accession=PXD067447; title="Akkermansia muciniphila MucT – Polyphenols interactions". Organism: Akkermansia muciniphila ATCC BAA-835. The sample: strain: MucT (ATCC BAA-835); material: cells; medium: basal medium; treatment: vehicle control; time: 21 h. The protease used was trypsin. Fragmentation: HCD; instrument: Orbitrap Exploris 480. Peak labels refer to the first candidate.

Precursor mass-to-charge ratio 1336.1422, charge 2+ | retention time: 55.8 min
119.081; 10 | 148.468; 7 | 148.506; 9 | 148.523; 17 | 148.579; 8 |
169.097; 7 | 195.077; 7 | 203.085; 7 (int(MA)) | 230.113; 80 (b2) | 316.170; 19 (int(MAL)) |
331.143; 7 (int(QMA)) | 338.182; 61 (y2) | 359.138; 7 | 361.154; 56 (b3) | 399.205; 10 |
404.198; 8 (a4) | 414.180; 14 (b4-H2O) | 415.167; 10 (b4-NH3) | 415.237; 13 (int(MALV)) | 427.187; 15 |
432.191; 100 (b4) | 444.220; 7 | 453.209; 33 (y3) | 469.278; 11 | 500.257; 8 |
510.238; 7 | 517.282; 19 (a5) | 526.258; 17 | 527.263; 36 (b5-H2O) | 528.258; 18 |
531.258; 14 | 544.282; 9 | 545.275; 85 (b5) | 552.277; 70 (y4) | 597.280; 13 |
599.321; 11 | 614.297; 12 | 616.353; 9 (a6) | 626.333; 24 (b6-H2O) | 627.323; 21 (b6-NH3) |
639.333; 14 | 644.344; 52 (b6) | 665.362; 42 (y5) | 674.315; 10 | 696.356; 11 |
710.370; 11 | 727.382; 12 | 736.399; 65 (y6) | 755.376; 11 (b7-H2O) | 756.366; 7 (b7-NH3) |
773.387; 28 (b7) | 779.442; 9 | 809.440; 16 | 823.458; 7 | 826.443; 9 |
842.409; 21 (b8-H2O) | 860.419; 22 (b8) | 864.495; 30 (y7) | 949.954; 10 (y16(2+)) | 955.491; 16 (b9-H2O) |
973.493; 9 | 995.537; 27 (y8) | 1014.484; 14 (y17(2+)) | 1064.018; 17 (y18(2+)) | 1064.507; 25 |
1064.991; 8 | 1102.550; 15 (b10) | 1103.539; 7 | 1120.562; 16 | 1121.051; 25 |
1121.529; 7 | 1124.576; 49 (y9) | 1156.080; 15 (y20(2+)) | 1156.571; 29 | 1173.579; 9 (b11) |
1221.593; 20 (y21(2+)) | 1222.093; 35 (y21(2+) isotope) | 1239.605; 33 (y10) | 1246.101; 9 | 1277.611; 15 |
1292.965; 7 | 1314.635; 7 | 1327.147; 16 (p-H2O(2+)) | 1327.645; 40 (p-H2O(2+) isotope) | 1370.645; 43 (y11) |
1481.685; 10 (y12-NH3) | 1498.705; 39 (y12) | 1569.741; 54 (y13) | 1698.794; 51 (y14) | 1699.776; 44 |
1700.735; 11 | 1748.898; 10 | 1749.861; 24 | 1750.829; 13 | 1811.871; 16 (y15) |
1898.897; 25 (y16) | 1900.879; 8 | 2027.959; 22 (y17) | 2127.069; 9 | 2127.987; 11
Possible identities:
* TQMALVESIEAQMDEMKAIVDRY 99%
PTMs: none | Elemental formula: C113H187N29O39S3 | Calculated mass: 2670.2703 Da | Explained intensity: 71% | Backbone bonds with an ion: 20 of 22 | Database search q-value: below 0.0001 | Protein: Aminoglycoside phosphotransferase domain-containing protein (Amuc_0030, B2UL88) | Position in protein: 342-364 | Protein's organism: Akkermansia muciniphila | Observed mass: 2670.270 Da